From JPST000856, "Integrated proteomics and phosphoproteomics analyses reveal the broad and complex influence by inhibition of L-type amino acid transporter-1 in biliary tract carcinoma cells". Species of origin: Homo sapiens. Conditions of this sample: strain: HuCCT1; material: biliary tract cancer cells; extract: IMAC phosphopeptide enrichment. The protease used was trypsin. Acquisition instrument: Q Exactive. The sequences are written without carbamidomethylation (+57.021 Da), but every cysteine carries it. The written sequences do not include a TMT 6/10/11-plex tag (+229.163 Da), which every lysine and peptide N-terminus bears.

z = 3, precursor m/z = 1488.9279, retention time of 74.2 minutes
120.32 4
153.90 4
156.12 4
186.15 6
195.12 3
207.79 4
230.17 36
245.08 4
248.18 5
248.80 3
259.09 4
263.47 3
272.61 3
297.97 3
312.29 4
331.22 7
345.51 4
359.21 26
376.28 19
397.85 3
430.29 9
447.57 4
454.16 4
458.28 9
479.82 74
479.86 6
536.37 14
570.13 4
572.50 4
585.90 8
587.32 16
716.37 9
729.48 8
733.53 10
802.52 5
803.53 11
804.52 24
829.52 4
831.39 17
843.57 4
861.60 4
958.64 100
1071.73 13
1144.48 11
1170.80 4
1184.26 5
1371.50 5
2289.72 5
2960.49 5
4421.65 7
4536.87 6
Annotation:
376.28	y1 +K
733.53	y2 +K
861.60	y3 +Q
958.64	y4 +P
479.82	y4^2+
1071.73	y5 +I
536.37	y5^2+
1170.80	y6 +V
585.90	y6^2+
359.21	b1 +E
458.28	b2 +V
587.32	b3 +E
716.37	b4 +E
831.39	b5 +D
1371.50	b9
1144.48	b8-H3PO4
331.22	a1
430.29	a2
245.08	ED internal
259.09	EE internal
230.17	intact tag
Possible identities:
1) EVEEDS[Phospho]EDEEM[Oxidation]S[Phospho]EDEEDDS[Phospho]S[Phospho]GEEVVIPQKK [strong, 85%]
Modifications: phosphorylation on S6, oxidation on M11, phosphorylation on S12, phosphorylation on S19 and phosphorylation on S20 | Chemical formula: C161[13C]12H277N36[15N]3O87P4S | Monoisotopic mass: 4463.7435 Da | Mass error: +4.1 ppm | Explained intensity: 72% | Cleavages seen: 12 of 29 | Precursor neutral mass: 4463.762 Da | Residues whose order the peaks leave open: S6-E9, E10-V24